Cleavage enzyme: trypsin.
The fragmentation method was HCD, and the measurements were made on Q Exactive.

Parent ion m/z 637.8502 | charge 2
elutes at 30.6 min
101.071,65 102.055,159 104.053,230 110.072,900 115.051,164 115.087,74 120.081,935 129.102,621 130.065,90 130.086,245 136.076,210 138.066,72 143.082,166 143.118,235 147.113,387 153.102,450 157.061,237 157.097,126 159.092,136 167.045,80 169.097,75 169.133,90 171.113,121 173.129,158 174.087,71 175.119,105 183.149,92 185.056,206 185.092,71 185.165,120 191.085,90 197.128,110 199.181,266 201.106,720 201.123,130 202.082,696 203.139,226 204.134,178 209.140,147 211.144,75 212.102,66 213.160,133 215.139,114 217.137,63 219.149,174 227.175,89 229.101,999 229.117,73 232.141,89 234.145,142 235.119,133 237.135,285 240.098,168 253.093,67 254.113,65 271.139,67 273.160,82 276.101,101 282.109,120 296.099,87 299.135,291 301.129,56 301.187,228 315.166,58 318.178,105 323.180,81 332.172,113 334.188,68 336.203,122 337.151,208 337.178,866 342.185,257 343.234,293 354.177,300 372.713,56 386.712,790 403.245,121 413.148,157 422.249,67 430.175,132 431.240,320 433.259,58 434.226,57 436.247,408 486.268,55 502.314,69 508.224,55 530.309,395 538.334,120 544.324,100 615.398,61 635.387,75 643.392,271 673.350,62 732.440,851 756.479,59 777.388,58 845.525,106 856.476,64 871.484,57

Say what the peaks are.
203.139 -> y2 +LA | 538.334 -> y5 +HVV | 635.387 -> y6 +P | 732.440 -> y7 +P | 845.525 -> y8 +L | 202.082 -> b2 +SN | 299.135 -> b3 +P | 430.175 -> b4 +M | 185.056 -> b2-NH3 | 282.109 -> b3-NH3 | 413.148 -> b4-NH3 | 174.087 -> a2 | 271.139 -> a3 | 332.172 -> internal-PPH | 334.188 -> internal-PHV | 336.203 -> internal-HVV | 342.185 -> internal-PML | 431.240 -> internal-PPHV | 530.309 -> internal-PPHVV | 643.392 -> internal-PPHVVL | 673.350 -> internal-PMLPPH | 104.053 -> imm(M) | 110.072 -> imm(H)

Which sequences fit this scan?
SNPMLPPHVVLA
Confidence in the match: 99%

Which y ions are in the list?
y2, y5, y6, y7 and y8.

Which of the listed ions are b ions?
b2, b3 and b4.

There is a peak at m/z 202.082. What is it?
The peak at m/z 202.082 belongs to b2, i.e. the first 2 residues (SN), charge 1+.